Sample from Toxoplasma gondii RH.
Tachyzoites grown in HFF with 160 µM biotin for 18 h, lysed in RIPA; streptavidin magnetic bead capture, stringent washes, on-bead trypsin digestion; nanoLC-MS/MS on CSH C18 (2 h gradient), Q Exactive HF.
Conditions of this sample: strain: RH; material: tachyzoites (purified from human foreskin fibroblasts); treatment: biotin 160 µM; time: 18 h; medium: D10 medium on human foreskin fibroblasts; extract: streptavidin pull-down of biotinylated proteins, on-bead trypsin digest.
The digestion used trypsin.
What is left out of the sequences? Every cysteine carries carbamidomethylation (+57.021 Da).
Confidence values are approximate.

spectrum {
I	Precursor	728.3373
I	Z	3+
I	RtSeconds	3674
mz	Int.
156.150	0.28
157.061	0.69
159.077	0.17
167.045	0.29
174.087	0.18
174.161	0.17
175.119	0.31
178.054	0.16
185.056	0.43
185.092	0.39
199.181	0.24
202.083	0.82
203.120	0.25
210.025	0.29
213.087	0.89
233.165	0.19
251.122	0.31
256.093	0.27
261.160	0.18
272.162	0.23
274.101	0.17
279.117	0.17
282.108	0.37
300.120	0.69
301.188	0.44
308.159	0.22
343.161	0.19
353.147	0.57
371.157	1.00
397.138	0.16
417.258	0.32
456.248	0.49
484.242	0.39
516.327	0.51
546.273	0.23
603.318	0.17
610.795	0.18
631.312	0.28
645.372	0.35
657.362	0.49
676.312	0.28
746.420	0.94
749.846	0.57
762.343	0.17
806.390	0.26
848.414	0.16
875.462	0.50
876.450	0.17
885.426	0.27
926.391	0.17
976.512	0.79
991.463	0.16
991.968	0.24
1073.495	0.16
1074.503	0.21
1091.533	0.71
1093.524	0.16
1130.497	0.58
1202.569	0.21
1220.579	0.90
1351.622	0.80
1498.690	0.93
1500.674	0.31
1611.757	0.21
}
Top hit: SNPDSAIFMEDTETEVNRK, 0.99
Molecular formula: C90H143N25O36S; Monoisotopic mass: 2181.9848 Da; Mass error: +2.4 ppm; Explained intensity: 69%; Residues the ladder does not order: S1-N2, P3-D4, S5-A6, N17-K19
Ion assignments: internal PDSA = 371.157; y6 = 746.420; y12 = 1498.690; y10 = 1220.579; internal PD = 213.087; b2 = 202.083; y11 = 1351.622; y8 = 976.512; y9 = 1091.533; internal PDS = 300.120; y12++ = 749.846; y4 = 516.327; y7 = 875.462; b2-NH3 = 185.056; internal PD-CO = 185.092; internal PDSAI = 484.242; b3-NH3 = 282.108; y5 = 645.372; y3 = 417.258; internal FM-CO = 251.122; internal PDSAIF = 631.312; y11++ = 676.312; y15++ = 885.426; y13++ = 806.390; y17++ isotope = 991.968; y9++ = 546.273; internal SAI = 272.162; y10-H2O = 1202.569; y9-NH3 = 1074.503; y13 = 1611.757; internal EVN = 343.161; internal IF-CO = 233.165; internal IF = 261.160; a2 = 174.087; y10++ = 610.795; internal SA = 159.077; internal FM = 279.117; y17++ = 991.463; b4-NH3 = 397.138